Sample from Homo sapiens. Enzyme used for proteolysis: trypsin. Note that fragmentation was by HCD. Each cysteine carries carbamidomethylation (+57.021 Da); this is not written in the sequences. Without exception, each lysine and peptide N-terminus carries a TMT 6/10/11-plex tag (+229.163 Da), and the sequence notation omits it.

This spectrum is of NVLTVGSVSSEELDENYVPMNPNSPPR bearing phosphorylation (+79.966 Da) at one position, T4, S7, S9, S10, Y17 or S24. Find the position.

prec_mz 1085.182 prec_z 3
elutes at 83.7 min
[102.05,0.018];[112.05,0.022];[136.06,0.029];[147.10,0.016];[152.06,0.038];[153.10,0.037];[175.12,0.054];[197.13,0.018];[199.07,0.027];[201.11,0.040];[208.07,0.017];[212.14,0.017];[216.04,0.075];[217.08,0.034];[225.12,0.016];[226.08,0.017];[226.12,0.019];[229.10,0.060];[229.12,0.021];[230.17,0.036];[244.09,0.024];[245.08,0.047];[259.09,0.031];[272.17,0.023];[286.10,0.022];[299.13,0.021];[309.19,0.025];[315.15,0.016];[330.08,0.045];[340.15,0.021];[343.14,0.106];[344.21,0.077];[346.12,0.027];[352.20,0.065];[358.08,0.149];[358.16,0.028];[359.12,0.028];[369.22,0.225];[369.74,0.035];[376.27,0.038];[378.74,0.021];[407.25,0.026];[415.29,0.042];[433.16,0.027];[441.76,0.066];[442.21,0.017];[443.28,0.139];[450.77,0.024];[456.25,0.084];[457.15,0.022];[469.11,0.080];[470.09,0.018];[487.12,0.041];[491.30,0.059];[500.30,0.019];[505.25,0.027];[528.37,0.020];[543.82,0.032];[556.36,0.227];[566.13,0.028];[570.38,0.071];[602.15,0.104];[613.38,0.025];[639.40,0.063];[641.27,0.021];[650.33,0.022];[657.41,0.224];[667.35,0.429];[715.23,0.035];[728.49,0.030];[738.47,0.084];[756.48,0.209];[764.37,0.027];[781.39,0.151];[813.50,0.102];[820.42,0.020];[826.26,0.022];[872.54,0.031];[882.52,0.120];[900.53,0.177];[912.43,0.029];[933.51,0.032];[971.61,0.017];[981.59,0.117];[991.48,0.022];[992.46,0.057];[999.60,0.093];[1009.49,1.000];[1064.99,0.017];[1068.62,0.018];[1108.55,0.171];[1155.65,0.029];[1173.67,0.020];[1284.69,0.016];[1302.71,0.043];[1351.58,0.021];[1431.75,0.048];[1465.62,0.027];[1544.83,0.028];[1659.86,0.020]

b11+ at 1302.71, b12+ at 1431.75 and b13+ at 1544.83 will fit Y17 but will not fit S10. The fragment evidence, y6+ at 667.35, y9+ at 1009.49 and y10+ at 1108.55, agrees with Y17 but not with S24. Supporting ion data: b11+ at 1302.71, b12+ at 1431.75 and b13+ at 1544.83. Fit: Y17, not S9. The site turns out to be Y17: NVLTVGSVSSEELDENY(ph)VPMNPNSPPR.

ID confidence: 0.99
Matched peaks: 102.05 = imm(E) | 175.12 = y1+ | 197.13 = int. VP | 199.07 = int. SE-H2O | 201.11 = int. PM-CO | 216.04 = imm(Y(ph)) | 217.08 = int. SE | 226.08 = int. EN-H2O | 229.10 = int. PM | 229.12 = int. LD | 230.17 = cleaved tag | 244.09 = int. EN | 245.08 = int. DE | 259.09 = int. EE | 272.17 = y2+ | 299.13 = int. PNS | 330.08 = int. NY(ph)-CO | 340.15 = int. ELD-H2O | 343.14 = int. PMN | 344.21 = b1+ | 346.12 = int. SEE | 352.20 = y3-NH3+ | 358.08 = int. NY(ph) | 358.16 = int. ELD | 359.12 = int. DEN | 369.22 = y3+ | 415.29 = a2+ | 433.16 = int. SSEE | 442.21 = int. VPMN | 443.28 = b2+ | 456.25 = y4+ | 457.15 = int. NY(ph)V | 469.11 = int. ENY(ph)-H2O | 487.12 = int. ENY(ph) | 505.25 = y9++ | 528.37 = a3+ | 556.36 = b3+ | 602.15 = int. DENY(ph) | 639.40 = b4-H2O+ | 641.27 = int. PMNPNS | 650.33 = y6-NH3+ | 657.41 = b4+ | 667.35 = y6+ | 728.49 = a5+ | 738.47 = b5-H2O+ | 756.48 = b5+ | 764.37 = y7-NH3+ | 781.39 = y7+ | 813.50 = b6+ | 872.54 = a7+ | 882.52 = b7-H2O+ | 900.53 = b7+ | 912.43 = y8+ | 971.61 = a8+ | 981.59 = b8-H2O+ | 991.48 = y9-H2O+ | 992.46 = y9-NH3+ | 999.60 = b8+ | 1009.49 = y9+ | 1068.62 = b9-H2O+ | 1108.55 = y10+ | 1155.65 = b10-H2O+ | 1173.67 = b10+ | 1284.69 = b11-H2O+ | 1302.71 = b11+ | 1351.58 = y11+ | 1431.75 = b12+ | 1465.62 = y12+ | 1544.83 = b13+ | 1659.86 = b14+